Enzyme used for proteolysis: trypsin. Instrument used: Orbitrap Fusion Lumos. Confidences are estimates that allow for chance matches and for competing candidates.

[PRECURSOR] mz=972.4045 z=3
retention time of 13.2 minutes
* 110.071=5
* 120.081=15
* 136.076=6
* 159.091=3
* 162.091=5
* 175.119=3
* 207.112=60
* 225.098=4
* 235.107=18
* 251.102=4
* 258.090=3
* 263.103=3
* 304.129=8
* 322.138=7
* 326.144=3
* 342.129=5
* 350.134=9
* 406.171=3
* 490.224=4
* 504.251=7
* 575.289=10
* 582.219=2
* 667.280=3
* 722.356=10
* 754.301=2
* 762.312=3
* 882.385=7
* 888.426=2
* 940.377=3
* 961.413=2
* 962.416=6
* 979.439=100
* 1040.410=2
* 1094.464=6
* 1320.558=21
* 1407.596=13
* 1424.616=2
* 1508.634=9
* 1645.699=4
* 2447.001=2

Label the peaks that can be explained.
immonium H: 110.071
immonium F: 120.081
immonium Y: 136.076
immonium W: 159.091
y1: 175.119
a2: 207.112
internal SH: 225.098
b2: 235.107
internal YS: 251.102
internal PC(+57.02): 258.090
internal FD: 263.103
b3-H2O: 304.129
b3: 322.138
internal SHT: 326.144
internal PED: 342.129
internal SFD: 350.134
y8++: 490.224
y4: 504.251
y5: 575.289
y6: 722.356
y7: 882.385
y8-NH3: 962.416
y8: 979.439
y9: 1094.464
y11: 1320.558
y12: 1407.596
y14: 1645.699
y20: 2447.001

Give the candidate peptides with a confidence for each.
  SFSFDYSYWSHTSPEDPC(+57.02)FASQNR - 99%

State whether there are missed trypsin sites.
No site was missed.

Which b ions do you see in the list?
b2 and b3.